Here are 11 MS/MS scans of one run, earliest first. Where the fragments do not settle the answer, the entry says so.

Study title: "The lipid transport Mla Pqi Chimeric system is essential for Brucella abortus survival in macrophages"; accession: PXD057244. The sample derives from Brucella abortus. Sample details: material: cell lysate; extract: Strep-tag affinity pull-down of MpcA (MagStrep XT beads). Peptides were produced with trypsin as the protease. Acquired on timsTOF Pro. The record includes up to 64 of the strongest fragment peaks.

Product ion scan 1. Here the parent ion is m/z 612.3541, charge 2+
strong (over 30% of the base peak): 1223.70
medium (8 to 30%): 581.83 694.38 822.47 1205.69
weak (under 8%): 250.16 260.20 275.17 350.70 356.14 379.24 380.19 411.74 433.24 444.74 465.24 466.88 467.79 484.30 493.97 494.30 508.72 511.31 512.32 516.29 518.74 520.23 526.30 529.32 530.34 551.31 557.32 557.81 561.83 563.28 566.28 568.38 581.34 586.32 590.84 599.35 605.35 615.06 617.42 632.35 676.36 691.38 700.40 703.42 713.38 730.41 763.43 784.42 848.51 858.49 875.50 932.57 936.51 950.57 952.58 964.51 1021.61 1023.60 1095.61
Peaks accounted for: y2 +LK at 260.20; y4 +AY at 494.30; y6 +AE at 694.38; y7 +K at 822.47; y7(2+) at 411.74; y8 +K at 950.57; y9 +A at 1021.61; y9(2+) at 511.31; y10(2+) +T at 561.83; b5 at 530.34; b7 +AE at 730.41; b9 +AY at 964.51; y6-H2O at 676.36; y8-H2O at 932.57; b5-H2O at 512.32; b7-NH3 at 713.38; b8-NH3 at 784.42; a9 at 936.51; precursor at 1223.70
Candidates:
#1 TTAKKAEAYLK (prob. 99%)

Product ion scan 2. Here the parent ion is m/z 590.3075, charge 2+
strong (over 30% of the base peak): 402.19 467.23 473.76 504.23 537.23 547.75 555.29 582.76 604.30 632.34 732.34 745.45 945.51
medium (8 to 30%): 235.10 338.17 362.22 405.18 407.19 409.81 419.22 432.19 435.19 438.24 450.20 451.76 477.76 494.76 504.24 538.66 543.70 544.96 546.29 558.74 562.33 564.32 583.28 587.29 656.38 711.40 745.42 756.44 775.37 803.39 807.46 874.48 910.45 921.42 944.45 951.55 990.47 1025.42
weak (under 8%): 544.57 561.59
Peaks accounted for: y5 at 632.34; y6 +L at 745.42; y7 +E at 874.48; y8 +A at 945.51; b4 at 435.19; a4 at 407.19
Candidates:
#1 AYAELTNNKR (prob. 90%)

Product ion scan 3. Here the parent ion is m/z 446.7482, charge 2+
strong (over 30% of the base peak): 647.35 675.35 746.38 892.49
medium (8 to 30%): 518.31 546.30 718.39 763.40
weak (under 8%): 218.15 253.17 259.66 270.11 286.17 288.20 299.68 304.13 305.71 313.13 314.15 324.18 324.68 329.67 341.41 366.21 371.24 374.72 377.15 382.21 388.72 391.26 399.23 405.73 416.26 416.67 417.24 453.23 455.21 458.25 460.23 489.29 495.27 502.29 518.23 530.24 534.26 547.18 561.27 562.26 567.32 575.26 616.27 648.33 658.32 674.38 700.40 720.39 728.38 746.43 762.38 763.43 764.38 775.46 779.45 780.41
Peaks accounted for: y2 +AK at 218.15; b3 +LRE at 399.23; b4 +F at 546.30; b5 +E at 675.35; b6 +A at 746.38; y6-NH3 at 762.38; b2-NH3 at 253.17; b3-NH3 at 382.21; b5-NH3 at 658.32; b6-H2O at 728.38; a3 at 371.24; a4 at 518.31; a5 at 647.35; a6 at 718.39; precursor at 892.49; int(REFE) at 562.26
Candidates:
#1 LREFEAK (prob. 80%)
#2 another sequence or form (prob. 20%)

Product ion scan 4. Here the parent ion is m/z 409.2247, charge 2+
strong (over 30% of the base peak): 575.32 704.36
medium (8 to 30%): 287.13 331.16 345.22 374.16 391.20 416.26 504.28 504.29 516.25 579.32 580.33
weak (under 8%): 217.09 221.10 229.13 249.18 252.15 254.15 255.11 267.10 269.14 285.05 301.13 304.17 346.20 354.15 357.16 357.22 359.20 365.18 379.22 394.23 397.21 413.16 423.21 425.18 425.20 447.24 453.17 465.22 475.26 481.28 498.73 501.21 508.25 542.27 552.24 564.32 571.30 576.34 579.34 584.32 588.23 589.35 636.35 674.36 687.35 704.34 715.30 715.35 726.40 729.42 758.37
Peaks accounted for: y2 +ER at 304.17; y3 +S at 391.20; y4 +I at 504.28; y5 +A at 575.32; y6 +E at 704.36; y2-NH3 at 287.13; y3-NH3 at 374.16
Candidates:
#1 LEAISER (prob. 98%)

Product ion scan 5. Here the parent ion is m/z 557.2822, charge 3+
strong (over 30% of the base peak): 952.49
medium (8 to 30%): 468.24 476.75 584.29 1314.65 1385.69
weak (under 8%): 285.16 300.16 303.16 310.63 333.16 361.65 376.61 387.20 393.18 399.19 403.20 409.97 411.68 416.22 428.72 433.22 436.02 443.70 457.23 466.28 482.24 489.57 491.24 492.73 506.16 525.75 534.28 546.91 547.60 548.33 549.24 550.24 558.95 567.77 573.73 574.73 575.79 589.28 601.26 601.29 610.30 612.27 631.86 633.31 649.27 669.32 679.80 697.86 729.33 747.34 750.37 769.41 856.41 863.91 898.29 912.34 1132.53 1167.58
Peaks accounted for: y3 +YKR at 466.28; y8 at 952.49; y8(2+) at 476.75; y10 +TN at 1167.58; y10(2+) at 584.29; y11 +F at 1314.65; y12 +A at 1385.69; y13(2+) +N at 750.37; b3 +AVN at 285.16; y8-NH3(2+) at 468.24; int(NAF) at 333.16
Candidates:
#1 AVNAFTNPSTNSYKR (prob. 90%)

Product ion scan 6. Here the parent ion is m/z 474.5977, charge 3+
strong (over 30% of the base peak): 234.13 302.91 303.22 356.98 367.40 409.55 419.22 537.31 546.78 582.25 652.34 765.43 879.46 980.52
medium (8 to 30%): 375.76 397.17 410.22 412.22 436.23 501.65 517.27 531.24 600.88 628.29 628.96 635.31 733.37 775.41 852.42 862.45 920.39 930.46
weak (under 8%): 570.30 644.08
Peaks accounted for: y2 +RK at 303.22; y4 +AY at 537.31; y5 +D at 652.34; y6 +I at 765.43; y7 +N at 879.46; y8 +T at 980.52; y5-NH3 at 635.31; y7-NH3 at 862.45
Candidates:
#1 SIIQTNIDAYRK (prob. 99%)

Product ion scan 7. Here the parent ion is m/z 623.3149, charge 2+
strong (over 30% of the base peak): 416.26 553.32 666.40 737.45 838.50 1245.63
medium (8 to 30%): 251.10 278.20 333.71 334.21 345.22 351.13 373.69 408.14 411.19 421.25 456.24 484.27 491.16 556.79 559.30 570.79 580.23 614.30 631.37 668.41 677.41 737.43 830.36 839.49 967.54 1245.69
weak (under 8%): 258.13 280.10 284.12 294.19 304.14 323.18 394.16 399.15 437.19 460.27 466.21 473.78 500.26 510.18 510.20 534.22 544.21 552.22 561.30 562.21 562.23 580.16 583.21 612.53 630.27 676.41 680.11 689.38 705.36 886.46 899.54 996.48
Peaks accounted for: y3 +IGR at 345.22; y4 +A at 416.26; y5 +H at 553.32; y6 +I at 666.40; y6(2+) at 333.71; y7 +A at 737.45; y8 +T at 838.50; y9 +E at 967.54; y9(2+) at 484.27; b3 +DYE at 408.14; b5 +TA at 580.23; y10-H2O(2+) at 556.79; b9-H2O at 996.48; a2 at 251.10; precursor at 1245.63
Candidates:
#1 DYETAIHAIGR (prob. 99%)

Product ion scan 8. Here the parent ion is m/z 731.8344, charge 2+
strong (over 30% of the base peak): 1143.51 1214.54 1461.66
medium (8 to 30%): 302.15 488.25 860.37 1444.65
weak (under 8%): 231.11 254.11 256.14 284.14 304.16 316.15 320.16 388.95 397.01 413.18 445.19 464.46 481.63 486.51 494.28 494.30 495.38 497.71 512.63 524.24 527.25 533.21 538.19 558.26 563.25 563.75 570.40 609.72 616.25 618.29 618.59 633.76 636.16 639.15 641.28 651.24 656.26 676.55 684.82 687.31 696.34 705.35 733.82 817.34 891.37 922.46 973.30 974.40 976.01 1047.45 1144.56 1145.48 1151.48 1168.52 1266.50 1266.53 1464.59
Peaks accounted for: y4 at 488.25; y7 +ENE at 860.37; y9 +PW at 1143.51; y10 +A at 1214.54; b3 +FTA at 320.16; y9-H2O(2+) at 563.25; b2-H2O at 231.11; b3-H2O at 302.15; int(PW-CO) at 256.14; int(PW) at 284.14; y9-H2O(2+) iso1 at 563.75
Candidates:
#1 FTAPWENEPTDR (prob. 90%)

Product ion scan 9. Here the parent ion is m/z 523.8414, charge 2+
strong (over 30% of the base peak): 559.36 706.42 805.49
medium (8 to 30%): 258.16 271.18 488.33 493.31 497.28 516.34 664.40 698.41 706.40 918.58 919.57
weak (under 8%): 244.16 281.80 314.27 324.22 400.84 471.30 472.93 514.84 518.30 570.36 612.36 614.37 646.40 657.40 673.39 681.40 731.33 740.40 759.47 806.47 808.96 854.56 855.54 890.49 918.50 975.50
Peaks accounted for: y6 at 706.42; y7 +V at 805.49; y8 +L at 918.58; b4 at 488.33; b5 +A at 559.36; b6 +S at 646.40; b7 +I at 759.47; b4-NH3 at 471.30; b5-H2O(2+) at 271.18; b8-H2O at 854.56; b8-NH3 at 855.54; precursor-H2O(2+) at 514.84; y8 iso1 at 919.57
Candidates:
#1 KLVFASILR (prob. 99%)

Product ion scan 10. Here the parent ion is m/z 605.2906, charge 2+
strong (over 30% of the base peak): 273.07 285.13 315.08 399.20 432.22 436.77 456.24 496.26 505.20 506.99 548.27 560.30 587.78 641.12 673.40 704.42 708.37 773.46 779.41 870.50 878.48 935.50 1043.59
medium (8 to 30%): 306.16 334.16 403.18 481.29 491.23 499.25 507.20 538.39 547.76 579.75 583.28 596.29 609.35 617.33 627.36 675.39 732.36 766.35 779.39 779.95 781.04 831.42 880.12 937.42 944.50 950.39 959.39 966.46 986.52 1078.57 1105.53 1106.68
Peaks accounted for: y5 at 708.37; y6 +A at 779.41; y7 +V at 878.48; y8 +G at 935.50; y9(2+) +C[+57.0215] at 548.27; b3-NH3 at 315.08; precursor-H2O(2+) at 596.29
Candidates:
#1 NC[+57.0215]GVALDFWK (prob. 99%)

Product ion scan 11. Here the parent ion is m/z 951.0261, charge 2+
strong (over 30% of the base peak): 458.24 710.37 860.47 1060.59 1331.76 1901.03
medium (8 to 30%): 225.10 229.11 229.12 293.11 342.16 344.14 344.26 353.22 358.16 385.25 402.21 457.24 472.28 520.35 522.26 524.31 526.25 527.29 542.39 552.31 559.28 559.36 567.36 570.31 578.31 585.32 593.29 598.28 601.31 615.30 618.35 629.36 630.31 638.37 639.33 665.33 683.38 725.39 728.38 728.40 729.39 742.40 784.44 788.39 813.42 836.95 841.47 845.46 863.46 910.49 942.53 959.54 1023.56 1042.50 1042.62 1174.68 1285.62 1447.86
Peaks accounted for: y6 at 618.35; y8 +LE at 860.47; y9 +V at 959.54; y10 +T at 1060.59; y13 +SAL at 1331.76; b5 at 570.31; b7 +SA at 728.38; b8 +L at 841.47; b9 +T at 942.53; y6-NH3 at 601.31; b5-H2O at 552.31; b7-H2O at 710.37; b10-H2O at 1023.56; int(VED) at 344.14; int(EDL) at 358.16; int(LSAL) at 385.25
Candidates:
#1 IVEDLSALTVLEAAELSK (prob. 90%)